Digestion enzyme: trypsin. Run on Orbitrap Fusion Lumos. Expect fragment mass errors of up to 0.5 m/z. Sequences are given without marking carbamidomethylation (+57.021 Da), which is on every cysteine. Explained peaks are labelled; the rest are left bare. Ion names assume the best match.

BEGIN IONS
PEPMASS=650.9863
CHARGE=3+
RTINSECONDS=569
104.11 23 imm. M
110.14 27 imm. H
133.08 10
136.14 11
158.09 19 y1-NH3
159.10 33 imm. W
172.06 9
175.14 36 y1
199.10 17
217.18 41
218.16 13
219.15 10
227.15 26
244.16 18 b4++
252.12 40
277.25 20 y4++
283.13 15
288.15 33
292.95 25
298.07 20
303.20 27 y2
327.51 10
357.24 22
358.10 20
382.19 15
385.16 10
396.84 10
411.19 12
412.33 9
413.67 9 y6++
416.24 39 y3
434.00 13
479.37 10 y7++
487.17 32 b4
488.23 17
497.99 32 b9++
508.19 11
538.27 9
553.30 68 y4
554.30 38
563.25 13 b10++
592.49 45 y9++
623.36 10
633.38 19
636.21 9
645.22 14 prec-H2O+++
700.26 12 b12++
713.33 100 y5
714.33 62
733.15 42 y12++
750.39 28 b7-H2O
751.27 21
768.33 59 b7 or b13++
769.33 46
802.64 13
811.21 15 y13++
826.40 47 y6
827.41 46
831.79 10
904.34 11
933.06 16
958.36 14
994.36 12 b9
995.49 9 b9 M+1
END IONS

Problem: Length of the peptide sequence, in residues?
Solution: 16 residues long.

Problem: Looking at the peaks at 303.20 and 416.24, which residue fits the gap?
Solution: Gap: 113.04 | Match: leucine or isoleucine (L/I) | Residue mass: 113.08

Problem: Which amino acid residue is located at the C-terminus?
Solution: R = arginine.

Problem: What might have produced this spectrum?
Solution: SGWRPPSPEMLCHLQR
Assignment confidence: confident

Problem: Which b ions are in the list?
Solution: b4, b9, b10 and b12.